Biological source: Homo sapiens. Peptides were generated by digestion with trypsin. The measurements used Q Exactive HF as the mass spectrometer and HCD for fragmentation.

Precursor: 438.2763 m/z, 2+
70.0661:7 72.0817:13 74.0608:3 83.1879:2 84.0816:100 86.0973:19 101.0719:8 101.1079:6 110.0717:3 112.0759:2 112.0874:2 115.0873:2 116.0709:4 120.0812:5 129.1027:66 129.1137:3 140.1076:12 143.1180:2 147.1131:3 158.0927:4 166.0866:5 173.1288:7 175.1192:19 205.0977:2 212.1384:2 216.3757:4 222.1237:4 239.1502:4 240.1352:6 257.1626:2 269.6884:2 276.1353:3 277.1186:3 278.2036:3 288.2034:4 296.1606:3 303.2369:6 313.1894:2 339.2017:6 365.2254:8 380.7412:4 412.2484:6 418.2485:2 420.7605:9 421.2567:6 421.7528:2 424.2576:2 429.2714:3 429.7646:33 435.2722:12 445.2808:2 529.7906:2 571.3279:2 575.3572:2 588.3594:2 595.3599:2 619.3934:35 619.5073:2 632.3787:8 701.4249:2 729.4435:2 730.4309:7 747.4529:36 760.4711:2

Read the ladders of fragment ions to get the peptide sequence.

Precursor m/z = 438.2763, charge = 2+, neutral mass = 874.538 Da.

y series, C-terminal end first, starting from the mass of water plus a proton (19.018):
y1 175.1192: +156.1014 = R
y2 288.2034: +113.0842 = L/I
y3 435.2722: +147.0688 = F
y? 619.3934: +184.1212 = possibly A + L/I
y? 747.4529: +128.0595 = possibly Q, or A + G
Taking the last y ion from MH+ leaves 128.09 = K

So far the sequence reads K<gap 128.0595><gap 184.1212>FLR, with masses in place of the unread parts. L = Leu or Ile.

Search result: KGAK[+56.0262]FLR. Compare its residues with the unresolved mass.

The gap of 128.0595 is GA, calculated 128.059.
The gap of 184.1212 is K[+56.0262], calculated 184.121.
Whole peptide: calculated 874.539 Da, measured 874.538.

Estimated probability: 0.90
Peak annotations:
m/z 84.0816: imm. K-NH3
m/z 86.0973: imm. L/I
m/z 101.1079: a1
m/z 112.0874: imm. R-NH3
m/z 120.0812: imm. F
m/z 129.1137: imm. R
m/z 158.0927: y1-NH3
m/z 175.1192: y1
m/z 212.1384: b4-H2O^2
m/z 239.1502: b3-H2O
m/z 240.1352: b3-NH3
m/z 257.1626: b3
m/z 288.2034: y2
m/z 313.1894: internal-GAK[+56.0262]
m/z 418.2485: y3-NH3
m/z 424.2576: b4-NH3
m/z 429.2714: precursor-H2O^2
m/z 429.7646: precursor-NH3^2
m/z 435.2722: y3
m/z 445.2808: internal-K[+56.0262]FL
m/z 571.3279: b5-NH3
m/z 619.3934: y4
m/z 730.4309: y6-NH3
m/z 747.4529: y6